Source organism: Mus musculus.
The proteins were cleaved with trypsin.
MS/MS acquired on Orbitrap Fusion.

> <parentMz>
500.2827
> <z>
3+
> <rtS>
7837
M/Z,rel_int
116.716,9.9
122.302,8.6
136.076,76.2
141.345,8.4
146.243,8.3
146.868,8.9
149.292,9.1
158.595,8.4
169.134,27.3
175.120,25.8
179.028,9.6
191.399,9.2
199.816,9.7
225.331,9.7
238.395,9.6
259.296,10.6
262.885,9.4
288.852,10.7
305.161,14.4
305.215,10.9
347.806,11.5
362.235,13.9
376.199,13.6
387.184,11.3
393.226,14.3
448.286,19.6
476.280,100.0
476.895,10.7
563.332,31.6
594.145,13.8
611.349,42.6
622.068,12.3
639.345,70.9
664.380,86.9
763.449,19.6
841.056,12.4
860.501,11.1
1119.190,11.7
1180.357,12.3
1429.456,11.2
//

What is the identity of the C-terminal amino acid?
R (arginine).

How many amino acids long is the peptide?
Number of residues: 11.

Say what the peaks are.
175.12,y1
393.23,y3
563.33,y5
664.38,y6
763.45,y7
860.50,y8
362.24,b1
476.28,b2
639.35,b3
305.16,y2-NH3
376.20,y3-NH3
448.29,a2
611.35,a3
136.08,immonium Y
305.22,tag ion

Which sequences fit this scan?
[+304.2071]-GNYPVTGLAFR [99%]

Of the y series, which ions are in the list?
y1, y3, y5, y6, y7 and y8.

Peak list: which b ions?
b1, b2 and b3.

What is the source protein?
Vacuolar protein sorting-associated protein 11 homolog (Vps11, Q91W86), residues 185 to 195.